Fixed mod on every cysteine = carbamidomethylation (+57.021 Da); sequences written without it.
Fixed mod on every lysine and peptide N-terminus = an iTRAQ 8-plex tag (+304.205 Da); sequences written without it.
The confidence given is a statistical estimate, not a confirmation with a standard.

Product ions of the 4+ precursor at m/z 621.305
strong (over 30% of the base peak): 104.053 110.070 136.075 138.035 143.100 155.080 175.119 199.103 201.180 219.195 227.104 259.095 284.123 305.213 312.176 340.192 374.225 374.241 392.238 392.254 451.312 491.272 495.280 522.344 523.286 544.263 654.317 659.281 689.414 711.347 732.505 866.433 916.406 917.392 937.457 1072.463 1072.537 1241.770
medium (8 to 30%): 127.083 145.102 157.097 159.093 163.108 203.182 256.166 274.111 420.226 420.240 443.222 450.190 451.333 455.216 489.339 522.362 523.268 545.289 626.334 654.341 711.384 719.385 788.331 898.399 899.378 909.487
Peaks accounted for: {"imm M": 104.053, "imm H": 110.070, "y1": 175.119, "int(LAA)": 256.166, "int(GPE)": 284.123, "cleaved tag": 305.213, "y2": 312.176, "b1": 392.238, "y3": 443.222, "y7-NH3^2": 450.190, "a2": 495.280, "b2": 523.286, "y4": 544.263, "a3": 626.334, "b3": 654.317, "y5": 659.281, "b4": 711.347, "y6": 788.331, "y7-H2O": 898.399, "y7-NH3": 899.378, "y7": 916.406, "b6": 937.457, "y9": 1072.463}
Match: SMMGPELAAAFGVQEDTMHR
Confidence: 0.99
Mods: only the fixed ones
Molecular formula: C98[13C]7H168N29[15N]O33S3
Calculated mass: 2481.1757 Da
Matched intensity: 40%
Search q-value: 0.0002
Neutral mass: 2481.191 Da
Residues whose order the peaks leave open: P5-E6, L7-F11, G12-V13

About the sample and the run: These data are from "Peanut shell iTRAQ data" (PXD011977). organism=Arachis hypogaea. Sample conditions: run type: fraction series; material: shell; extract: high-pH reversed-phase peptide fraction; itraq channels: mixed treatment conditions. The peptides come from proteins digested with trypsin. Spectra were acquired on TripleTOF 5600.